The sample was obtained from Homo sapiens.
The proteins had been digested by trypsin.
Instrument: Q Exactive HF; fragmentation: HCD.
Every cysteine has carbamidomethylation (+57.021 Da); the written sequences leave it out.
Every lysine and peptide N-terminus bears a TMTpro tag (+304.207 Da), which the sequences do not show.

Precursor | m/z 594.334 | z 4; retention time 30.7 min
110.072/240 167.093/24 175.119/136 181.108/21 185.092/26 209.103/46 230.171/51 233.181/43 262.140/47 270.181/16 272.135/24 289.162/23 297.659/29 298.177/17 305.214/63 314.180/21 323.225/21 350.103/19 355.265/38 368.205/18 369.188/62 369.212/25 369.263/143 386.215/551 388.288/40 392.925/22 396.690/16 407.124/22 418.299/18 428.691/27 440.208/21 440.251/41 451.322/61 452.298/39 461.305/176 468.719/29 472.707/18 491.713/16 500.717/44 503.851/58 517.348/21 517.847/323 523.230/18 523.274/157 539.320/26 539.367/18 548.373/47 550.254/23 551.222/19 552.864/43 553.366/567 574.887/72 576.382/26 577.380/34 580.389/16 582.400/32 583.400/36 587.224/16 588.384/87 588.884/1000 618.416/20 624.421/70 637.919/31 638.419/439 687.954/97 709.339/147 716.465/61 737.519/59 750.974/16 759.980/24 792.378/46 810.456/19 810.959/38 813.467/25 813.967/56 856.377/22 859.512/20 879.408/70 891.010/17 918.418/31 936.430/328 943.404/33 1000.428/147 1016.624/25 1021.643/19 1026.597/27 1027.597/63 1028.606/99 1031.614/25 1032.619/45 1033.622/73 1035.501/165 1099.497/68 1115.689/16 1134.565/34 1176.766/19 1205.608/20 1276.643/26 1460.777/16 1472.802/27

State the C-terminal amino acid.
Arginine, written R.

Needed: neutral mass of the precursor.
A neutral mass of 2373.307 Da follows from (m/z − 1.00728) × 4.

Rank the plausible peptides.
KPSIAAVVGSM(ox)DAHPNR (99%)

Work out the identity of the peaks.
  175.119 y1
  289.162 y2
  386.215 y3
  523.274 y4
  262.140 y4(2+)
  297.659 y5(2+)
  709.339 y6
  856.377 y7
  428.691 y7(2+)
  943.404 y8
  1000.428 y9
  500.717 y9(2+)
  1099.497 y10
  550.254 y10(2+)
  737.519 b1
  369.263 b1(2+)
  461.305 b3(2+)
  517.847 b4(2+)
  553.366 b5(2+)
  1176.766 b6
  588.884 b6(2+)
  638.419 b7(2+)
  687.954 b8(2+)
  716.465 b9(2+)
  759.980 b10(2+)
  891.010 b12(2+)
  272.135 y2-NH3
  368.205 y3-H2O
  369.188 y3-NH3
  792.378 y7-CH4SO
  396.690 y7-CH4SO(2+)
  879.408 y8-CH4SO
  936.430 y9-CH4SO
  468.719 y9-CH4SO(2+)
  491.713 y9-H2O(2+)
  1035.501 y10-CH4SO
  1134.565 y11-CH4SO
  1205.608 y12-CH4SO
  1276.643 y13-CH4SO
  452.298 b3-H2O(2+)
  750.974 b10-H2O(2+)
  181.108 int AH-CO
  185.092 int PS
  209.103 int AH
  270.181 int AVV
  298.177 int PSI
  350.103 int SM(ox)D
  369.212 int PSIA
  407.124 int GSM(ox)D
  440.251 int PSIAA
  539.320 int PSIAAV
  110.072 imm(H)
  305.214 tag ion

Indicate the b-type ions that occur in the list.
b1, b3, b4, b5, b6, b7, b8, b9, b10 and b12.

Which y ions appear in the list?
y1, y2, y3, y4, y5, y6, y7, y8, y9 and y10.

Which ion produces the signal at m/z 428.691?
You are looking at y7(2+) at m/z 428.691, which corresponds to the last 7 residues (MDAHPNR), charge 2+.